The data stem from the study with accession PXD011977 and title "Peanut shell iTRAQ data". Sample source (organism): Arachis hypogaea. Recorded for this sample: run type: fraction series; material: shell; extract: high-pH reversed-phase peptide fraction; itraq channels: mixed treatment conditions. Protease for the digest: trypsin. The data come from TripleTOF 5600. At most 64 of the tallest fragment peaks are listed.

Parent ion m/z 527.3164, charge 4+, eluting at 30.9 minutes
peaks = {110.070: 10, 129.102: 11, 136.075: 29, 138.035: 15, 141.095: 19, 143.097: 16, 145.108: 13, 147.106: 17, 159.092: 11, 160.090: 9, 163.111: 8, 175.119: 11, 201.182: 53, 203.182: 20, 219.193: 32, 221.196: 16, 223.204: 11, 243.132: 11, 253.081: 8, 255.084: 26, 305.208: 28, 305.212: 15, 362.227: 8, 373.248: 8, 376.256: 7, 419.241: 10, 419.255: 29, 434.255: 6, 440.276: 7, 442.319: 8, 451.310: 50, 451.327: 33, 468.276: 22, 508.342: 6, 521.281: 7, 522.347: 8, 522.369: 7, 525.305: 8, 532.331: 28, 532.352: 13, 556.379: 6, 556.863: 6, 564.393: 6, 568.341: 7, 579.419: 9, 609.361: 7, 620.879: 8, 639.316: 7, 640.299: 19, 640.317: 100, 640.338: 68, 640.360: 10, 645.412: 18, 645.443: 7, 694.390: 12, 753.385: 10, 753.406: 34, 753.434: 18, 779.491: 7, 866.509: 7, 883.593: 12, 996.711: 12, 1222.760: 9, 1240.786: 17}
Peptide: (itraq8)-YGDILEDLK(itraq8)K(itraq8) [near certain]
Intensity explained: 30%
Measured neutral mass: 2105.236 Da
Order not fixed by the main ion series: none
Explained peaks:
mz,ion
640.317,b3
451.310,y1
753.406,b4
136.075,immonium Y
468.276,b1
1240.786,y5
996.711,y3
1222.760,y5-H2O
442.319,y2²⁺
620.879,y5²⁺
525.305,b2
440.276,a1
866.509,b5
556.379,y4²⁺